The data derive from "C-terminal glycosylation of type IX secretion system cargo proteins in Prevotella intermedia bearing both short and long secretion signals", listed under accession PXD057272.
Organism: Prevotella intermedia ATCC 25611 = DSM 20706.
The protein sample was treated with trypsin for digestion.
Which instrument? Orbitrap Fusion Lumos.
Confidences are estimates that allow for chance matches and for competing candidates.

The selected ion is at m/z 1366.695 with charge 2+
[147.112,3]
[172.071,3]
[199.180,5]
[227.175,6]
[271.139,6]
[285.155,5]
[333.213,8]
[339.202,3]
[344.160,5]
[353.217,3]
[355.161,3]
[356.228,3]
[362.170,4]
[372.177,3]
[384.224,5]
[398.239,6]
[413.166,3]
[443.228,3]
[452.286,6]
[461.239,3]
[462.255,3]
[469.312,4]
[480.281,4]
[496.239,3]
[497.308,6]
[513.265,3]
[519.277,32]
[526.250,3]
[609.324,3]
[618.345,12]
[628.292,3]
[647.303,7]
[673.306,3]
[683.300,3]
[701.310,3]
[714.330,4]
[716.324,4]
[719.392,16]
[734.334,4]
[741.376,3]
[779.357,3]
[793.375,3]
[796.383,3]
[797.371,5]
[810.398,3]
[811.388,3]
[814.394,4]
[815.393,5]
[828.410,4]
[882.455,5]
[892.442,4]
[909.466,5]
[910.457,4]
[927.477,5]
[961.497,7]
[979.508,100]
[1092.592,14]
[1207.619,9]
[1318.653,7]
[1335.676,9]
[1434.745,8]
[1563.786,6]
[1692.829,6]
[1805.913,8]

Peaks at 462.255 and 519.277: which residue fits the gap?
The difference is 57.022, which corresponds to glycine (G), residue mass 57.021.

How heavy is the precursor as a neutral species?
2731.375 Da = 2 × (m/z − 1.00728).

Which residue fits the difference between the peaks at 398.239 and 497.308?
Subtraction gives 99.069, which matches the residue mass of valine (V) (99.068).

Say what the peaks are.
| m/z | ion |
|---|---|
| 979.51 | y9 |
| 519.28 | y5 |
| 719.39 | y7 |
| 1092.59 | y10 |
| 618.35 | y6 |
| 1335.68 | y12 |
| 1207.62 | y11 |
| 1805.91 | y16 |
| 333.21 | y3 |
| 1434.75 | y13 |
| 1318.65 | y12-NH3 |
| 961.50 | y9-H2O |
| 647.30 | int PYTVGE |
| 497.31 | b5 |
| 398.24 | b4 |
| 1563.79 | y14 |
| 1692.83 | y15 |
| 271.14 | int GNV |
| 227.18 | b2 |
| 384.22 | int LGNV |
| 285.16 | int LGN |
| 199.18 | a2 |
| 909.47 | b9-H2O |
| 882.46 | y8 |
| 927.48 | b9 |
| 344.16 | int PYT-H2O |
| 480.28 | b5-NH3 |
| 469.31 | a5 |
| 910.46 | b9-NH3 |
| 362.17 | int PYT |
| 828.41 | b8 |
| 810.40 | b8-H2O |
| 172.07 | int GN |
| 741.38 | b7 |
| 811.39 | b8-NH3 |
| 462.26 | y4 |
| 147.11 | y1 |
| 461.24 | int PYTV |
| 372.18 | int LEE |
| 609.32 | b6-NH3 |

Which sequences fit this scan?
LLGNVEDSVLEEVQDIPYTVGESVK
Estimated probability: 0.99